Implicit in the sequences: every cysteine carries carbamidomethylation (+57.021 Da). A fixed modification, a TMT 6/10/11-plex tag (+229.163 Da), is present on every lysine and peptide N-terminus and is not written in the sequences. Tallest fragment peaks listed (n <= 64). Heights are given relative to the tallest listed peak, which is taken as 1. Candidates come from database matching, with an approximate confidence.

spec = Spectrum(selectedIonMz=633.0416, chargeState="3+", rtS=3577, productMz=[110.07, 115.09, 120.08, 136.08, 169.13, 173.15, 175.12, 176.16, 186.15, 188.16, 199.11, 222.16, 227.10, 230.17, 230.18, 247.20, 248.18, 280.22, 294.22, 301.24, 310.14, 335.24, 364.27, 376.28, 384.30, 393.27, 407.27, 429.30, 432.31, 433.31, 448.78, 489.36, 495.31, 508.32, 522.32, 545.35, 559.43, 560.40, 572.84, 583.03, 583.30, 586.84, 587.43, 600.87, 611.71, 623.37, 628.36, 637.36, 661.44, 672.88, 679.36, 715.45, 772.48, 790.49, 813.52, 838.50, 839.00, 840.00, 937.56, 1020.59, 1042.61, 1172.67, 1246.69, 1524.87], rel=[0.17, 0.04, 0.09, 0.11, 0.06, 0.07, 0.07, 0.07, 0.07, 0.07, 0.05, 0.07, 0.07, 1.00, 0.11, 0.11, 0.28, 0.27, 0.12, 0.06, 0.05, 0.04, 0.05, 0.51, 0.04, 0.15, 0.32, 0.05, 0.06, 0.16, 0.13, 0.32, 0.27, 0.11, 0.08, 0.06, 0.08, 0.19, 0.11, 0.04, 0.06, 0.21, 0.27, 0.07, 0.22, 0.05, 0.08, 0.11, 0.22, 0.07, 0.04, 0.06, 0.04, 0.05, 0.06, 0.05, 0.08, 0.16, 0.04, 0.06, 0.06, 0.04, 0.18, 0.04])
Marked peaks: 376.28 (y1), 489.36 (y2), 560.40 (y3), 661.44 (y4), 790.49 (y5), 937.56 (y6), 587.43 (b1), 294.22 (b1^2), 813.52 (b3), 407.27 (b3^2), 772.48 (y5-H2O), 1020.59 (y7-CH4SO), 1246.69 (y9-CH4SO), 1172.67 (b6-CH4SO), 559.43 (a1), 611.71 (p-CH4SO^3), 120.08 (immonium F), 230.17 (cleaved tag)
Candidate: KPEM[Oxidation]FETAIK [very strong, 99%]
Modified residues: oxidation on M4
Precursor mass error: +1.6 ppm
Bond coverage: 8 of 9
From protein: General transcription factor II-I (GTF2I, P78347)
Location: 807-816
Precursor neutral mass: 1896.103 Da
Order not fixed by the main ion series: P2-E3

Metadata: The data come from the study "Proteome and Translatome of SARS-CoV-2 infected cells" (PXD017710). Sample: Homo sapiens. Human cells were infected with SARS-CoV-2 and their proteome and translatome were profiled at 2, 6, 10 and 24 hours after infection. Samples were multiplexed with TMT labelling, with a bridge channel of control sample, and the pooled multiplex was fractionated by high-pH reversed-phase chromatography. Sample conditions: run type: fraction series; material: cells; fraction: 6. The proteins had been digested by trypsin. Run on Q Exactive HF, fragmented with HCD.